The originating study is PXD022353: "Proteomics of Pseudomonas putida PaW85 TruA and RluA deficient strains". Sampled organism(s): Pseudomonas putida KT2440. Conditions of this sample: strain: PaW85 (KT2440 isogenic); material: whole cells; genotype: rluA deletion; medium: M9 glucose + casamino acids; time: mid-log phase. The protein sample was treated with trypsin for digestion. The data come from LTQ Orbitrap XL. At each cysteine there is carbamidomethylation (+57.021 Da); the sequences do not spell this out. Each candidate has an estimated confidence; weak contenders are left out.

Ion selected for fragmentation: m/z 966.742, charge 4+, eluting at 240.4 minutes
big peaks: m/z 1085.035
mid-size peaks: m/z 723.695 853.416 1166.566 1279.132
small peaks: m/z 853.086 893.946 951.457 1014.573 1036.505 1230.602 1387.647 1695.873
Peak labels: 893.946: y15(2+), 951.457: y16(2+) +D, 1036.505: y18(2+) +GI, 1085.035: y19(2+) +P, 723.695: y19(3+), 1166.566: y20(2+) +Y, 1230.602: y22(2+) +GA, 1279.132: y23(2+) +P, 853.086: y23(3+), 1695.873: b15, 853.416: y23(3+) M+1
Shortlist:
1. FKMPILTFIDTPGAYPGIDAEERNQSEAIAWNLR [0.60]